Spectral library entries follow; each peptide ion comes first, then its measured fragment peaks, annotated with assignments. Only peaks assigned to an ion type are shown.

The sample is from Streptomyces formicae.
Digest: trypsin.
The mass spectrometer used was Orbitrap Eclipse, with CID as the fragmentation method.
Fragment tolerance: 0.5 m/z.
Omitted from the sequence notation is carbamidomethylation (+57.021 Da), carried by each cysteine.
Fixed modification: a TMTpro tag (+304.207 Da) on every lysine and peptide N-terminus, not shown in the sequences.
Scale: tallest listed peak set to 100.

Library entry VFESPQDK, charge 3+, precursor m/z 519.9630
396.25 100 y(4)^2+
404.28 10 b(1)
439.72 15 y(5)^2+
451.33 21 y(1)
452.27 6 y(1) isotope
487.78 12 b(6)-18^2+
496.71 9 b(6)^2+
514.24 15 precursor-18^3+
554.76 14 b(7)^2+
566.32 23 y(2)
680.42 13 b(3)
681.31 6 b(3) isotope
694.34 6 y(3)
767.44 55 b(4)
Reliability: 99%

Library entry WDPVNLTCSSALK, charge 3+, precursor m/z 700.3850
451.26 100 y(1)
452.21 20 y(1) isotope
515.32 4 b(6)^2+
564.39 97 y(2)
565.37 48 y(2) isotope
606.26 3 b(2)
635.43 10 y(3)
636.29 4 y(3) isotope
689.42 5 b(9)^2+
722.32 3 y(4)
724.24 11 b(10)-18^2+ or b(10)-17^2+
759.28 69 b(11)-18^2+
768.85 29 b(11)^2+
802.48 4 b(4)
825.39 76 b(12)^2+
1029.55 8 b(6)
Reliability: 99%

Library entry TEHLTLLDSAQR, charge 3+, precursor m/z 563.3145
336.65 60 b(3)^2+
443.72 43 b(5)^2+
461.25 27 y(4)
462.23 10 y(4) isotope
491.27 37 b(6)-18^2+
500.19 31 b(6)^2+
557.64 100 precursor-18^3+
576.23 32 y(5)
614.82 25 b(8)^2+
672.33 19 b(3)
689.38 36 y(6)
757.87 7 b(11)^2+
767.41 7 b(4)-18
802.45 23 y(7)
903.53 33 y(8)
Reliability: 99%

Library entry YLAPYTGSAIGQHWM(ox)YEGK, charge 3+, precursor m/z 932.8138
451.30 18 y(1)
468.20 18 b(1)
508.29 48 y(2)
581.39 43 b(2)
637.40 21 y(3)
652.38 100 b(3)
653.35 34 b(3) isotope
728.30 17 y(9)^2+
800.46 52 y(4)
801.43 16 y(4) isotope
832.87 54 b(13)^2+
883.48 45 y(13)-18^2+
947.45 28 y(5)
1073.45 67 y(16)^2+
1133.48 45 y(6)
1134.54 29 y(6) isotope
1228.57 25 b(9)
1341.73 23 b(10)
1526.75 25 b(12)
1527.73 22 b(12) isotope
Reliability: 99%

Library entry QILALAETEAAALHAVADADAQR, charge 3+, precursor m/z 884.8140
374.17 30 y(3)
457.79 20 b(6)^2+
527.29 16 y(10)^2+
546.27 15 b(2)
560.28 55 y(5)
561.30 19 y(5) isotope
675.35 21 y(6)
708.33 28 b(11)^2+
730.49 31 b(4)
731.46 16 b(4) isotope
746.32 43 y(7)
747.35 21 y(7) isotope
843.61 34 b(5)
845.39 68 y(8)
846.42 35 y(8) isotope
869.46 40 b(14)^2+
904.40 16 b(15)^2+
905.50 17 y(18)^2+
914.59 18 b(6)
916.45 90 y(9)
917.41 43 y(9) isotope
954.51 33 b(16)^2+
1043.59 26 b(7)
1044.60 16 b(7) isotope
1047.57 91 b(18)^2+
1053.49 100 y(10)
1054.52 82 y(10) isotope
1140.59 79 b(20)^2+
1166.52 24 y(11)
1237.58 26 y(12)
1486.76 19 b(12)
1487.83 22 b(12) isotope
Reliability: 99%